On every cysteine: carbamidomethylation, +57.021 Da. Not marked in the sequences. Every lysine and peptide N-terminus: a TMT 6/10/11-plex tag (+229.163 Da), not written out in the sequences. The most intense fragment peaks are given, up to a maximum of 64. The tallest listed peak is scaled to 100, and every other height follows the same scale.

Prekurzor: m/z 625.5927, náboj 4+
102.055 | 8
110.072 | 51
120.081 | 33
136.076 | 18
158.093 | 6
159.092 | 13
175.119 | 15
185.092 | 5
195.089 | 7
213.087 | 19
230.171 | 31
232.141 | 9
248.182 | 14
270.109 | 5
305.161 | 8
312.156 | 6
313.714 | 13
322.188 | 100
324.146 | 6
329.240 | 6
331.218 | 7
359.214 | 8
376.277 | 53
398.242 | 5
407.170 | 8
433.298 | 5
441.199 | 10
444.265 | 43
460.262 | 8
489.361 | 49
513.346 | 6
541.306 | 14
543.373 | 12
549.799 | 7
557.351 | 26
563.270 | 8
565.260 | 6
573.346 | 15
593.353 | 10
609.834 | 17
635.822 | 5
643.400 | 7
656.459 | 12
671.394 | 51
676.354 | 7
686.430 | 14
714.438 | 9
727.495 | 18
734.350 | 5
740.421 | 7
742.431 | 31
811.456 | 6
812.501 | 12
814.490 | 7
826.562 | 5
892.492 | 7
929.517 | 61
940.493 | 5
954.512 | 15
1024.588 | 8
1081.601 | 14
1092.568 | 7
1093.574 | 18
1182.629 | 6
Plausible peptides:
1. VDINAPDVEVHGPDWHLK: 0.99
PTMs: only the fixed ones
Bonds covered: 14 of 17
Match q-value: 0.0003
Organism: Homo sapiens
Precursor neutral mass: 2498.342 Da
Fragment ions: {"376.277": "y1+", "110.072": "H immonium", "671.394": "b4+", "489.361": "y2+", "444.265": "b2+", "230.171": "cleaved tag", "742.431": "b5+", "557.351": "b3+", "213.087": "PD internal", "609.834": "y8++", "954.512": "b7+", "1081.601": "y7+", "541.306": "y7++", "159.092": "W immonium", "313.714": "y3++", "812.501": "y4+", "441.199": "PDVE internal", "714.438": "a5+", "407.170": "HGPD internal", "1024.588": "y6+", "102.055": "E immonium", "643.400": "a4+", "195.089": "HG internal", "312.156": "PDV internal", "329.240": "b1+", "1182.629": "b9+", "324.146": "WH internal", "185.092": "PD-CO internal", "398.242": "y4-NH3++", "270.109": "GPD internal"}

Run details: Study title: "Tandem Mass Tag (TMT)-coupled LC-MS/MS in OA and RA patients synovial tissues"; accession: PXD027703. This sample is of Homo sapiens origin. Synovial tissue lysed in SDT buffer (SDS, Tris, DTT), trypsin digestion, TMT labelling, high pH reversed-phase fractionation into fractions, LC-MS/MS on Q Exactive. Sample conditions: run type: fraction series; material: synovial tissue; mixed groups: rheumatoid arthritis pools and osteoarthritis pools; extract: high pH reversed-phase peptide fraction. The protein sample was treated with trypsin for digestion. How were the spectra acquired? On Q Exactive, using HCD.